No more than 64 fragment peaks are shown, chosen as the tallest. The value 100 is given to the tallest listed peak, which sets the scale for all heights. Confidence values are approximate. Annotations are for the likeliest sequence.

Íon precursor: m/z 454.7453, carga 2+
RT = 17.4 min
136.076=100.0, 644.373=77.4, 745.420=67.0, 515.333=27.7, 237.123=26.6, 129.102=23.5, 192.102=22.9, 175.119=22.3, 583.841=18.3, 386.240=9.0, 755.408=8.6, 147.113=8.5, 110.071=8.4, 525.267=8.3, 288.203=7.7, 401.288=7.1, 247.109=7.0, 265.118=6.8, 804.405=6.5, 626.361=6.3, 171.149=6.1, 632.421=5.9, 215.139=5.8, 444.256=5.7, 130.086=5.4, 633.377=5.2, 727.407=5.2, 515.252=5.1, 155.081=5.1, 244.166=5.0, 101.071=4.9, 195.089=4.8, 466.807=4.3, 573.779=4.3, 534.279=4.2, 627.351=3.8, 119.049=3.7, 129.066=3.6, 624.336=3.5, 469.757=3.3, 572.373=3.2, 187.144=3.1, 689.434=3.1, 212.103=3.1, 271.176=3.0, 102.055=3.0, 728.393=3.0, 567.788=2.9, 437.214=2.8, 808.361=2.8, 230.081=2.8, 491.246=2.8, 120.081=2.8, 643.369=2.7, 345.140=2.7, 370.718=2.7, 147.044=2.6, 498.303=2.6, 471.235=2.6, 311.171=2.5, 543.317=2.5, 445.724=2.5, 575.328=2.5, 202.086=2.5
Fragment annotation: [(136.076, "imm(Y)"), (644.373, "y5"), (745.420, "y6"), (515.333, "y4"), (237.123, "a2"), (175.119, "y1"), (288.203, "y2"), (401.288, "y3"), (247.109, "b2-H2O"), (265.118, "b2"), (626.361, "y5-H2O"), (727.407, "y6-H2O"), (627.351, "y5-NH3"), (271.176, "y2-NH3"), (102.055, "imm(E)"), (728.393, "y6-NH3"), (345.140, "int. TEN"), (498.303, "y4-NH3")]
Possible peptides:
  YTENIIR [very high, 99%]
Modifications: none | Monoisotopic mass: 907.4763 Da | Precursor mass error: -0.3 ppm | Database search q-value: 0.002 | Source protein: Xylose isomerase domain protein TIM barrel (Amuc_1679, B2UM53) | Location: 92-98 | Measured neutral mass: 907.476 Da | Stretches of unproven order: none

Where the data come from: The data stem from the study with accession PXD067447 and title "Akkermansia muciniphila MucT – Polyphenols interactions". The sample was taken from Akkermansia muciniphila ATCC BAA-835. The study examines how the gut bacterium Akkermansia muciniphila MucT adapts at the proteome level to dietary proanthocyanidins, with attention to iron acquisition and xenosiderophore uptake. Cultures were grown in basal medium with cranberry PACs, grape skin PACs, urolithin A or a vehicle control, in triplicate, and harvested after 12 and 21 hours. Protease: trypsin. MS/MS on Orbitrap Exploris 480, fragmentation by HCD.